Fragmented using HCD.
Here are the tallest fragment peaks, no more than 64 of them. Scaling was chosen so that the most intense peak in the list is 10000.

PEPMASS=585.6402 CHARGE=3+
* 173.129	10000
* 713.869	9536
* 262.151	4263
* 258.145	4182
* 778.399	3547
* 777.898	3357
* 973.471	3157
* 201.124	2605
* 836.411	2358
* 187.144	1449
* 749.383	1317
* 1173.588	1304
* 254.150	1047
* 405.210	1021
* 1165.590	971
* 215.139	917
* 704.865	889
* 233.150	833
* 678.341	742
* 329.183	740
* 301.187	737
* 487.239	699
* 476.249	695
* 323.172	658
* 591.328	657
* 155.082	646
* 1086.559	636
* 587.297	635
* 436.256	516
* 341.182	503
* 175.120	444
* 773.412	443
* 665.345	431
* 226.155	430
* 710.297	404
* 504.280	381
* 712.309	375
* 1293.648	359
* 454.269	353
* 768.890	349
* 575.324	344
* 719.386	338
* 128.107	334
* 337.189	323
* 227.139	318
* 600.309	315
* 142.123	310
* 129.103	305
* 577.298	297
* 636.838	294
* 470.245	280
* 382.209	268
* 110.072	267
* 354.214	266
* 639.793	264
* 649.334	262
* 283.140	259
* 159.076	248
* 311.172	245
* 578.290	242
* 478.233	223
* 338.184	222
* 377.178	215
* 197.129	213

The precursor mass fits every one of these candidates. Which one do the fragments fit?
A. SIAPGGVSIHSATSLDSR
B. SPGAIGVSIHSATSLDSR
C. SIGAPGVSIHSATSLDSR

SIGAPGVSIHSATSLDSR, labeled C. Matched b and y fragment ions: 16 for A, 14 for B and 19 for C.

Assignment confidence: secure
Peak assignments: 173.13 (a2), 713.87 (y14^2), 262.15 (y2), 258.15 (b3), 778.40 (y16^2 13C), 777.90 (y16^2), 973.47 (y9), 201.12 (b2), 836.41 (y8), 749.38 (y7), 1173.59 (y11), 254.15 (internal-PGV), 704.87 (y14-H2O^2), 678.34 (y6), 329.18 (b4), 301.19 (a4), 487.24 (y9^2), 591.33 (internal-PGVSIH), 155.08 (internal-PG), 1086.56 (y10), 587.30 (y11^2), 341.18 (internal-PGVS), 175.12 (y1), 665.35 (y13^2), 454.27 (internal-PGVSI), 768.89 (y16-H2O^2), 577.30 (y5), 636.84 (y12^2), 110.07 (H immonium), 283.14 (internal-GAPG), 159.08 (internal-SA), 311.17 (b4-H2O), 578.29 (y11-H2O^2), 478.23 (y9-H2O^2), 338.18 (internal-SIH), 377.18 (y3)